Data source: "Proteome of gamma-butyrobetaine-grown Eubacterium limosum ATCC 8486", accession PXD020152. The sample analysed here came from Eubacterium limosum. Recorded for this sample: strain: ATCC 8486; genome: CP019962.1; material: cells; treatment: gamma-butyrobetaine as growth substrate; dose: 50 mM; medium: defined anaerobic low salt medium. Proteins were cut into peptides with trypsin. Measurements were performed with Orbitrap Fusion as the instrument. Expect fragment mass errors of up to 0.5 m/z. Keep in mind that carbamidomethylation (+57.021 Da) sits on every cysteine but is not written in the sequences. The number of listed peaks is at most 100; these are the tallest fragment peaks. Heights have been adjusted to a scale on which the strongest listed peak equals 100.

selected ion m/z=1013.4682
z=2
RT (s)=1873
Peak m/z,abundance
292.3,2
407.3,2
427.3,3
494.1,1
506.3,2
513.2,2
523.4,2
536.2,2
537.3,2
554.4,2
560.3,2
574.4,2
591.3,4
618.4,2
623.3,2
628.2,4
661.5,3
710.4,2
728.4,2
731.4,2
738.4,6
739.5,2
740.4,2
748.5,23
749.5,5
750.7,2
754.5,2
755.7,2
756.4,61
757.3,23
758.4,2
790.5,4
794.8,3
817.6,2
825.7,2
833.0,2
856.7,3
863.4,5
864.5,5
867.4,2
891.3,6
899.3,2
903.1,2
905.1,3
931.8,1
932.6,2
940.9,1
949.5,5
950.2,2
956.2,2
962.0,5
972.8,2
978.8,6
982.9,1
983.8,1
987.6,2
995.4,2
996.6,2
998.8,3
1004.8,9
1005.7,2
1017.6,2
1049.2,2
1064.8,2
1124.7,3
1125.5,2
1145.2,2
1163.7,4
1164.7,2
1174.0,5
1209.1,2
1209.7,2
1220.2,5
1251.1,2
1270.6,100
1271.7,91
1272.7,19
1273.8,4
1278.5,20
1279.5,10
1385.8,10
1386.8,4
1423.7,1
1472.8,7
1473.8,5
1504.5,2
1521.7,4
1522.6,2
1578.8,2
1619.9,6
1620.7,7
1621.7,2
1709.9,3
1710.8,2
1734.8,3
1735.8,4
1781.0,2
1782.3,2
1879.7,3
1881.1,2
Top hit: KYDFSDPYFDSGVGMAVK (confidence 99%)
Molecular formula: C93H132N20O29S; Calculated mass: 2024.9190 Da; Intensity explained: 70%; Bond coverage: 12 of 17; Neutral mass: 2024.922 Da; Stretches of unproven order: P7-F9, G12-V13, A16-K18
Annotation:
y12	1270.6
y12 M+1	1271.7
b6	756.4
b6 M+1	757.3
y8	748.5
b10	1278.5
b10 M+1	1279.5
y13	1385.8
parent-H2O^2	1004.8
y14	1472.8
y15 M+1	1620.7
b6-H2O	738.4
y15	1619.9
y8 M+1	749.5
y14 M+1	1473.8
y9	863.4
y17^2	949.5
b9	1163.7
b13	1521.7
y13 M+1	1386.8
y16 M+1	1735.8
b15	1709.9
y16	1734.8
y7	661.5
a6	728.4
b3	407.3
b14	1578.8
b4-NH3	537.3
b13 M+1	1522.6
b9 M+1	1164.7
b15 M+1	1710.8